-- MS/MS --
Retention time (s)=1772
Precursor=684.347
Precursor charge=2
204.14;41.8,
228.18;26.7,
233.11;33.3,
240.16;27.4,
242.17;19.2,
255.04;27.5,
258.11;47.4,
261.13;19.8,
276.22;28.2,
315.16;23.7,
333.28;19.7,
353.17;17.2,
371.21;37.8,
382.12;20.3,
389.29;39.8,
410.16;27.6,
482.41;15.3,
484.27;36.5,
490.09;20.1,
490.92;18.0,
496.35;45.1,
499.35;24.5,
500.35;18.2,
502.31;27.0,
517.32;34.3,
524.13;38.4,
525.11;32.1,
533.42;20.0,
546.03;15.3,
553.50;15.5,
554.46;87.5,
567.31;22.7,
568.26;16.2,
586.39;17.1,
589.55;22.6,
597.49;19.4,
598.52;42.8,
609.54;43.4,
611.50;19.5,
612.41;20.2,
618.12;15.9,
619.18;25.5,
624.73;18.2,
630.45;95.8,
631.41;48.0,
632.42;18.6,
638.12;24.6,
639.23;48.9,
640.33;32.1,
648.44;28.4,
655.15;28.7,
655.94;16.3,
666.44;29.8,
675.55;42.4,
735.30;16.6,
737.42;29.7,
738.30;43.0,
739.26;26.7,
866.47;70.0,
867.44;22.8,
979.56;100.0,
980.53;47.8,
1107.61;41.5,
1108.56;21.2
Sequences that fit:
  MEKLEQLYEGK (99%)
Mods: none
Chemical formula: C60H98N14O20S
Theoretical neutral mass: 1366.6803 Da
Matched intensity: 42%
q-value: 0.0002
Measured neutral mass: 1366.679 Da
Fragment assignments:
y2	204.14
a2	233.11
b2	261.13
y3-H2O	315.16
y3	333.28
b3-H2O	371.21
b3	389.29
b4-H2O	484.27
y4	496.35
b4	502.31
y9++	554.46
y5	609.54
b10++	611.50
p-H2O++	675.55
y6	737.42
y7	866.47
y7 iso1	867.44
y8	979.56
y8 iso1	980.53
y9	1107.61
y9 iso1	1108.56

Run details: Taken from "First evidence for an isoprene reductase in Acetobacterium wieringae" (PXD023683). Conditions of this sample: organism: enrichment culture (Acetobacterium wieringae and Comamonas sp.); material: cells; medium: H2/bicarbonate minimal medium; treatment: no isoprene; time: 10 days. Proteins were proteolysed with trypsin. Acquired on Orbitrap Fusion Lumos with HCD. Low-resolution MS/MS; allow 0.5 m/z on fragment masses.